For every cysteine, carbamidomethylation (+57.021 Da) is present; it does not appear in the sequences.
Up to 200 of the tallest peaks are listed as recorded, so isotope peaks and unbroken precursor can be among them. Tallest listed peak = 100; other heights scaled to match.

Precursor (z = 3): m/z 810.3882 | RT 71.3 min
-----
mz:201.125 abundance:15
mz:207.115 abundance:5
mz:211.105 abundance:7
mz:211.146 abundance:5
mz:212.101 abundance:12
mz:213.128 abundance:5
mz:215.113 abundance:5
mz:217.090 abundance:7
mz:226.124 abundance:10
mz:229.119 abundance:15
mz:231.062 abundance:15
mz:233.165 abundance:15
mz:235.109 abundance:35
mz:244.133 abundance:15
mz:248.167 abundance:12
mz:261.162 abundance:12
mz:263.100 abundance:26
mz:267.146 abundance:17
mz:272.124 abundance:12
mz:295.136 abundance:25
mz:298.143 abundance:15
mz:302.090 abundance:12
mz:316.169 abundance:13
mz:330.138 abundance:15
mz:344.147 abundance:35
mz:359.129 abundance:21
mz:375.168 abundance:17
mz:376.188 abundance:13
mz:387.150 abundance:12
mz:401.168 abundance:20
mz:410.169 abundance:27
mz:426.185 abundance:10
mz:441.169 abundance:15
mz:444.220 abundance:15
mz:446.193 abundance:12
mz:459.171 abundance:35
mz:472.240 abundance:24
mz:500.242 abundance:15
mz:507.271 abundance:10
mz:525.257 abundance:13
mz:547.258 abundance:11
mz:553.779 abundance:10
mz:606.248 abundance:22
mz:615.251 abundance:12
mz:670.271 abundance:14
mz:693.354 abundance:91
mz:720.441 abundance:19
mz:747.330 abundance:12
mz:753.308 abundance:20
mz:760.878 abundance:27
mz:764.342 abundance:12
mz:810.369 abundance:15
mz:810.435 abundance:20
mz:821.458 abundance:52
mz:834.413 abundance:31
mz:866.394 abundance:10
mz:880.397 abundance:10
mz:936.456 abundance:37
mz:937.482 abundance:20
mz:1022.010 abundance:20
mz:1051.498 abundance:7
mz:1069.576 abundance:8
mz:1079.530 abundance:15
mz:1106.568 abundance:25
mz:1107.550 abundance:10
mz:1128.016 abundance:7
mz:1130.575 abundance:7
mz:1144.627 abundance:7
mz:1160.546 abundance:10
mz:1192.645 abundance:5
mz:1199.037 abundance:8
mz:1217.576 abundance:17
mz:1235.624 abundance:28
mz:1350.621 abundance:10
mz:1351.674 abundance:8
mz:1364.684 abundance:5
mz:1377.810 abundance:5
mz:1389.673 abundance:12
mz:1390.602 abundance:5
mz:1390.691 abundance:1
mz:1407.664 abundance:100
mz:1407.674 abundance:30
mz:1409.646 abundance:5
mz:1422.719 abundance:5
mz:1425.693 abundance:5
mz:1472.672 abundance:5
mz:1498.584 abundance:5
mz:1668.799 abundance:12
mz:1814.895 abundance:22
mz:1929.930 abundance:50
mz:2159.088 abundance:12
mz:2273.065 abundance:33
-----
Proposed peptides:
1. GVDDLDFFIGDEGIDKPNYATK (0.99)
PTMs: none
Molecular formula: C109H161N25O38
Error: -0.3 ppm
Backbone bonds with an ion: 12 of 21
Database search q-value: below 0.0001
Stretches of unproven order: G1-V2, G10-D11, G13-D15, P17-K22
Identified fragments:
a3 244.133
b3 272.124
internal DDL 344.147
internal PNY 375.168
internal LDF 376.188
b4 387.150
internal DFF 410.169
internal DDLD 459.171
a5 472.240
b5 500.242
b6 615.251
y6 693.354
y14^2 760.878
y7 821.458
y15^2 834.413
y18^2 1022.010
y19^2 1079.530
y10 1106.568
y20-H2O^2 1128.016
y11 1235.624
y13-H2O 1389.673
y13 1407.674
y16 1814.895
y17 1929.930
y20 2273.065

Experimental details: Sample from Oncorhynchus mykiss. Sample conditions: material: posterior intestinal mucosa; treatment: Yersinia ruckeri biotype 1 (CSF007-82) bath exposure; time: 3 days post exposure; extract: FASP tryptic digest. The protease used was trypsin. Instrument used: TripleTOF 5600.